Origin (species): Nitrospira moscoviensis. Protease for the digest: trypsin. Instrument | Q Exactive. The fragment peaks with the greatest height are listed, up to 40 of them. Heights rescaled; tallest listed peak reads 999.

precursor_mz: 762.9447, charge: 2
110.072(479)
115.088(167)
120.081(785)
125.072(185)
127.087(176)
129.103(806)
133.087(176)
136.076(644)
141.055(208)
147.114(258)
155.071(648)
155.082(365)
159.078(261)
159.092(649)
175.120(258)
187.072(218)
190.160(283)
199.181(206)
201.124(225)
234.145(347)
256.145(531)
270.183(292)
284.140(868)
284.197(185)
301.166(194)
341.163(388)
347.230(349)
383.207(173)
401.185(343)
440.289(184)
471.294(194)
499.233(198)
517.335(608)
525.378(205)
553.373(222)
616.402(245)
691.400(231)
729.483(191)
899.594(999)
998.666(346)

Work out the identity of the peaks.
129.103 -> y1-H2O, 147.114 -> y1, 159.078 -> a2, 159.092 -> immonium W, 187.072 -> b2, 234.145 -> y2, 270.183 -> internal VGL, 284.197 -> internal GLL, 341.163 -> internal GPW, 347.230 -> y3, 383.207 -> internal PWV, 517.335 -> y5, 616.402 -> y6, 729.483 -> y7, 899.594 -> y9, 998.666 -> y10

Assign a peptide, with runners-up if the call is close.
DAGPWVGLLVGLLSK
Estimated probability: 0.99

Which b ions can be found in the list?
b2.

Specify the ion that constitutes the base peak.
The peak at m/z 899.594 comes from y9, that is, the last 9 residues (GLLVGLLSK), charge 1+.

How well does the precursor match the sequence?
Theoretical m/z 762.9429; mass error +2.4 ppm.